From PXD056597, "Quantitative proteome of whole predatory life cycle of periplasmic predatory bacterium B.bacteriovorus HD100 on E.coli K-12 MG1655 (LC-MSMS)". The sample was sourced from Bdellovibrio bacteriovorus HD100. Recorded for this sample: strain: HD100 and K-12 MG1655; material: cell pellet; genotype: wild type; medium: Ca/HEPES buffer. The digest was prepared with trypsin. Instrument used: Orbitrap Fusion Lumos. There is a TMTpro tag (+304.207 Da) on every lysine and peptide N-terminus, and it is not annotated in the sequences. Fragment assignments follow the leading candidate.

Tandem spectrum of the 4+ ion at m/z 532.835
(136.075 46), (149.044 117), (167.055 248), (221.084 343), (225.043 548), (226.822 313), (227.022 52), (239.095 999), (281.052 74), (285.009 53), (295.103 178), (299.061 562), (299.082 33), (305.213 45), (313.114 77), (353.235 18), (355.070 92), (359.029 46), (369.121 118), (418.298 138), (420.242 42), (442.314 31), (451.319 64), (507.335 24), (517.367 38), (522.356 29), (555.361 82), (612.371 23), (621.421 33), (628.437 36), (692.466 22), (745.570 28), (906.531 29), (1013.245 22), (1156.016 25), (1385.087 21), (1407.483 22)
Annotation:
451.319  y1 +K
442.314  y2^2+ +K
555.361  y4^2+ +PE
418.298  b1 +L
628.437  b3 +PL
906.531  b5 +YD
136.075  immonium Y
305.213  whole tag
Putative IDs:
1) LPLYDLPEKK | 0.90
PTMs: only the fixed ones; Chemical formula: C82[13C]21H169N15[15N]6O25; Theoretical neutral mass: 2127.3125 Da; Explained intensity: 10%; Backbone bonds with an ion: 6 of 9; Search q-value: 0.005; Observed mass: 2127.311 Da; Residues whose order the peaks leave open: P2-L3, Y4-D5, P7-E8